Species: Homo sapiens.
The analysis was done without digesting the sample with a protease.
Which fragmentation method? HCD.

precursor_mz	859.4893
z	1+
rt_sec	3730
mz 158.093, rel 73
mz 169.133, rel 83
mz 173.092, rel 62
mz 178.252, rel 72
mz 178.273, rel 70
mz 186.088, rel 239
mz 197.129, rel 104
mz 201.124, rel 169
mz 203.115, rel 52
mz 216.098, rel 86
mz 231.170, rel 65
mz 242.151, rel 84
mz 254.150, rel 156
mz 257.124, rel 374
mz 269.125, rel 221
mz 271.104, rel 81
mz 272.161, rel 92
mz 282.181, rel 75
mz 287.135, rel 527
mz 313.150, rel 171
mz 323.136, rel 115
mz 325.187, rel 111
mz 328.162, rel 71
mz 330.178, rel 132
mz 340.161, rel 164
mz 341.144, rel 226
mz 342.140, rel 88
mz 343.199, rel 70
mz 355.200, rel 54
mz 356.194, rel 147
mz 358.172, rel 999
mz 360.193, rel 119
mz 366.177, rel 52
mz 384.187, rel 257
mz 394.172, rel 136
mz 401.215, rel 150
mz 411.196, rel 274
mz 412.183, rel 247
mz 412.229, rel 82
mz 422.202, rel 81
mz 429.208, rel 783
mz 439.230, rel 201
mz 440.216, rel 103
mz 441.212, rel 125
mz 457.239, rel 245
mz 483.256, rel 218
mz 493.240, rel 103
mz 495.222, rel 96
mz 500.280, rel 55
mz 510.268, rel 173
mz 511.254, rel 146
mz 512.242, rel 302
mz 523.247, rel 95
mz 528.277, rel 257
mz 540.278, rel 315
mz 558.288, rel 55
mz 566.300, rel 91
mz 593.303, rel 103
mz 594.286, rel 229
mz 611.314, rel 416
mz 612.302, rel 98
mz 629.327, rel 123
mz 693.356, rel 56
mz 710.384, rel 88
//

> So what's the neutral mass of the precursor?
From (m/z − 1.00728) × 1 we get 858.482 Da.

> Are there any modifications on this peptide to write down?
No, none to report.

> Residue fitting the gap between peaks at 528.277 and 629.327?
Spacing 101.050 -> threonine (T), residue mass 101.048.

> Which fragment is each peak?
358.172 b4, 429.208 b5, 287.135 b3, 611.314 b7-H2O, 257.124 int NAA, 411.196 b5-H2O, 528.277 b6, 412.183 b5-NH3, 186.088 int NA, 341.144 b4-NH3, 510.268 b6-H2O, 201.124 int VT, 340.161 b4-H2O, 254.150 int AVT-H2O, 401.215 a5, 356.194 int NAAV, 511.254 b6-NH3, 330.178 a4, 629.327 b7, 612.302 b7-NH3, 272.161 int AVT, 710.384 b8-H2O, 216.098 int TN, 242.151 int AAV, 158.093 int NA-CO, 343.199 int AAVT, 231.170 y2, 173.092 b2, 500.280 a6

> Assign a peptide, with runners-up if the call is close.
ATNAAVTVL
Confidence: 99%

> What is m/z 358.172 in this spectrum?
m/z 358.172 represents b4, namely the first 4 residues (ATNA), charge 1+.